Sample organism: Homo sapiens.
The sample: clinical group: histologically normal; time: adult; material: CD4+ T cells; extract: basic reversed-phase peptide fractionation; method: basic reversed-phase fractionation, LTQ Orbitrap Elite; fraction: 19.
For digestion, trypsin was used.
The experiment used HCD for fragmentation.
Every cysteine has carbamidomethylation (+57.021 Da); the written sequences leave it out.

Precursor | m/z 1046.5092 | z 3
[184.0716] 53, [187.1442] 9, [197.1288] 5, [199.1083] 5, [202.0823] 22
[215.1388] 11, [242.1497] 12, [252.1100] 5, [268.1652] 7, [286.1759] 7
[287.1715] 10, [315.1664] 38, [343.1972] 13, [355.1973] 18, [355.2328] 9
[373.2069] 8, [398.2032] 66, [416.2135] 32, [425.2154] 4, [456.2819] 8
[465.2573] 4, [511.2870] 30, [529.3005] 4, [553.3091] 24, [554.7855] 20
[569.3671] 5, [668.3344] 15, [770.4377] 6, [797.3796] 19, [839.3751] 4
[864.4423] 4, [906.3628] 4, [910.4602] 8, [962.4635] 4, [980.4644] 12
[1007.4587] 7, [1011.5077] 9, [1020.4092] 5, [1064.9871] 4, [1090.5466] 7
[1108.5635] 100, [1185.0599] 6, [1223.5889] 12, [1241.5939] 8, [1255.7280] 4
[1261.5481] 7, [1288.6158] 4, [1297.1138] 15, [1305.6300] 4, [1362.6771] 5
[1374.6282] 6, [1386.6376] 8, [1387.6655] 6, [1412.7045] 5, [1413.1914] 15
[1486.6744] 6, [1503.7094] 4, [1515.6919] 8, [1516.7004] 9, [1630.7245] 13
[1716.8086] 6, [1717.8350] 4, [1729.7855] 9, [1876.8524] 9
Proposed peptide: (ac)-SALTIQLIQNHFVDEYDPTIEDSYRK - fairly high
Mods: acetylation on the N-terminus | Theoretical neutral mass: 3136.5353 Da | Precursor error: -9.4 ppm | Matched intensity: 43%
Marked peaks: [(553.3091, "y4"), (668.3344, "y5"), (797.3796, "y6"), (910.4602, "y7"), (1011.5077, "y8"), (1108.5635, "y9"), (554.7855, "y9^2"), (1223.5889, "y10"), (1386.6376, "y11"), (1515.6919, "y12"), (1630.7245, "y13"), (1729.7855, "y14"), (1876.8524, "y15"), (1007.4587, "y16^2"), (1185.0599, "y19^2"), (1241.5939, "y20^2"), (1305.6300, "y21^2"), (1412.7045, "y23^2"), (1090.5466, "y9-18"), (1297.1138, "y21-17^2"), (286.1759, "a3"), (343.1972, "int. TIQ"), (355.2328, "int. IQL"), (456.2819, "int. LTIQ"), (1516.7004, "y12+i")]